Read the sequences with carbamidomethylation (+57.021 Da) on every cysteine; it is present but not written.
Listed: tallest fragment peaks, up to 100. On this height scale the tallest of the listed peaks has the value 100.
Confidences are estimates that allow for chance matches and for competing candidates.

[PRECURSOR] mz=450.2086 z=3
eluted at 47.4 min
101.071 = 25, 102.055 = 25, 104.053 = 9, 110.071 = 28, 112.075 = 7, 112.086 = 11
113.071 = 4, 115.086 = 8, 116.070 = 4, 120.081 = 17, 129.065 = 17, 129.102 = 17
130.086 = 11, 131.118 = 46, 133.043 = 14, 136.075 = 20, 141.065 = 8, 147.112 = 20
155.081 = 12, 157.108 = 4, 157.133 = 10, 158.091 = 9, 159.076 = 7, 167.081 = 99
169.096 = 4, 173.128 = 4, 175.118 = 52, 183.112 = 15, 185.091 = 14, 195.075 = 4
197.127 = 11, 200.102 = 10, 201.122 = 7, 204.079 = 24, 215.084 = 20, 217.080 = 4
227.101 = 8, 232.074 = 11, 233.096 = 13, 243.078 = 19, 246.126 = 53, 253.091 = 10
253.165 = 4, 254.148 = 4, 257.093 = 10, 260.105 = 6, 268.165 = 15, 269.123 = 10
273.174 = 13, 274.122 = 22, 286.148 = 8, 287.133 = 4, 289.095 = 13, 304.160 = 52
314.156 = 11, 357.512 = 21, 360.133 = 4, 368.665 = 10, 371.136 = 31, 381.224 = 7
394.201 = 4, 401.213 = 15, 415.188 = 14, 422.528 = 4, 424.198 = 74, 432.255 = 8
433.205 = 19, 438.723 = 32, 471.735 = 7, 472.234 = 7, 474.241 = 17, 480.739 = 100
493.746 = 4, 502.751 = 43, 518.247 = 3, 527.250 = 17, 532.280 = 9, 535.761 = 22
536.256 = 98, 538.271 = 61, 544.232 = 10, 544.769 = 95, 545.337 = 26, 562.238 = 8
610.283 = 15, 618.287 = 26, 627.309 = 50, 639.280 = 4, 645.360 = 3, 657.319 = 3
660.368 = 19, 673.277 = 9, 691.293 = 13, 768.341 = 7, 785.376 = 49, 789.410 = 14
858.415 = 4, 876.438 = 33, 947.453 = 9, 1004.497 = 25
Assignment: EMQLRQ(+0.98)EEER - almost certain, 99%
Chemical formula: C53H89N17O22S; Backbone bonds with an ion: 8 of 9; Protein match: Splicing factor, proline- and glutamine-rich (SFPQ, P23246); Position in protein: 562-571; Residues whose order the peaks leave open: Q6-E7
Fragment annotation: 101.07: immonium Q, 102.06: a1, 104.05: immonium M, 112.09: immonium R-NH3, 157.11: y1-H2O, 158.09: y1-NH3, 175.12: y1, 233.10: a2, 243.08: b2-H2O, 286.15: y2-H2O, 287.13: y2-NH3, 304.16: y2, 371.14: b3-H2O, 415.19: y3-H2O, 424.20: y6²⁺, 433.21: y3, 471.74: y7-H2O²⁺, 472.23: y7-H2O²⁺ M+1, 480.74: y7²⁺, 535.76: y8-H2O²⁺, 536.26: y8-NH3²⁺, 544.23: y4-H2O, 544.77: y8²⁺, 610.28: y9²⁺, 673.28: y5-H2O, 691.29: y5

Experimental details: Sample source (organism): Homo sapiens. The peptides come from proteins digested with trypsin. Fragmentation: HCD.